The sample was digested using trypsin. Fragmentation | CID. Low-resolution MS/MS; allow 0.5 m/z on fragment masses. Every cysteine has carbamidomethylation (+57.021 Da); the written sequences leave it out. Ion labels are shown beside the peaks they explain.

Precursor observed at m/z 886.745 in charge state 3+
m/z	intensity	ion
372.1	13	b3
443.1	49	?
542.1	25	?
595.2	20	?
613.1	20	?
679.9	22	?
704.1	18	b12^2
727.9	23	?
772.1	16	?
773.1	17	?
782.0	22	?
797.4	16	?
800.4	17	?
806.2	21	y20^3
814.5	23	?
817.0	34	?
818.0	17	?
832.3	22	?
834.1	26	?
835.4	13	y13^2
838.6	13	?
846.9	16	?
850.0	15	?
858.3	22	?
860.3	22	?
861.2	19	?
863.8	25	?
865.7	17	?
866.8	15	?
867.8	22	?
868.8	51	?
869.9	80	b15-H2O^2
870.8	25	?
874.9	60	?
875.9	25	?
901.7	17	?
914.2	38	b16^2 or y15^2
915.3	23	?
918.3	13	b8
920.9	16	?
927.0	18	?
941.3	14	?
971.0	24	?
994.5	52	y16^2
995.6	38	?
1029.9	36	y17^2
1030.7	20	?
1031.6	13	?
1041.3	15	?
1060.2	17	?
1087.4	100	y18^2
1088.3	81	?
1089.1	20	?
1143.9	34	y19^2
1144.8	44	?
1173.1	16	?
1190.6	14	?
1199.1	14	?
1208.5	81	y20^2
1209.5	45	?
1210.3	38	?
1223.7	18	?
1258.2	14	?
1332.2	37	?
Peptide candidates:
- LEEIDACSAECEVHIAQEWLQK: probable
Modifications: only the fixed ones
Bond coverage: 8 of 21
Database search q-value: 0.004
Precursor neutral mass: 2657.213 Da
Residues the ladder does not order: L1-E2, C7-S8, E10-E12, V13-K22